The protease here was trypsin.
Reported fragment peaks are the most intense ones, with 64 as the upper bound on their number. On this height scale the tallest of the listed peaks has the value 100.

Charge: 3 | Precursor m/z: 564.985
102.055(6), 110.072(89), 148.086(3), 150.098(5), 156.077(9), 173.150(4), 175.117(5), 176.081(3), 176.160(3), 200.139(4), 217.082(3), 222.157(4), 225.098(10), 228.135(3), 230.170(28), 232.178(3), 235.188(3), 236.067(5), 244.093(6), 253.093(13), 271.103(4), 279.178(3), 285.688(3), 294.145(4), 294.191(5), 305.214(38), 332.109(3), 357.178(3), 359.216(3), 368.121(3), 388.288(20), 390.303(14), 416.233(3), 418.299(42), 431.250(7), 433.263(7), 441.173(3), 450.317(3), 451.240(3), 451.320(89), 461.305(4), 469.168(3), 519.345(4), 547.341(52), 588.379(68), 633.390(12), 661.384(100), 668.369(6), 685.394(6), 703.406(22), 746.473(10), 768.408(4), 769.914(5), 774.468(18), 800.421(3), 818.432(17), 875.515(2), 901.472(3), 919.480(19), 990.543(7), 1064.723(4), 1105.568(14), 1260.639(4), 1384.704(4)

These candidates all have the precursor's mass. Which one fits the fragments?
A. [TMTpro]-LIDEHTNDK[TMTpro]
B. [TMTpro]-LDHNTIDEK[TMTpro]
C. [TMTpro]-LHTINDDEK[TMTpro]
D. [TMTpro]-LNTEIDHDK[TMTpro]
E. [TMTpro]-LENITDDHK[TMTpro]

E: [TMTpro]-LENITDDHK[TMTpro]. Matched b and y fragment ions: 2 for A, 2 for B, 2 for C, 7 for D and 12 for E.

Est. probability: 0.99
Fragment annotation:
102.055 → immonium E
110.072 → immonium H
200.139 → int(NI-CO)
217.082 → int(TD)
225.098 → int(DH-CO)
228.135 → int(NI)
244.093 → int(EN)
253.093 → int(DH)
305.214 → cleaved tag
332.109 → int(TDD)
357.178 → int(ENI)
368.121 → int(DDH)
390.303 → a1+
418.299 → b1+
451.240 → y5-H2O++
451.320 → y1+
469.168 → int(TDDH)
519.345 → a2+
547.341 → b2+
588.379 → y2+
633.390 → a3+
661.384 → b3+
685.394 → y3-H2O+
703.406 → y3+
746.473 → a4+
774.468 → b4+
800.421 → y4-H2O+
818.432 → y4+
875.515 → b5+
901.472 → y5-H2O+
919.480 → y5+
990.543 → b6+
1105.568 → b7+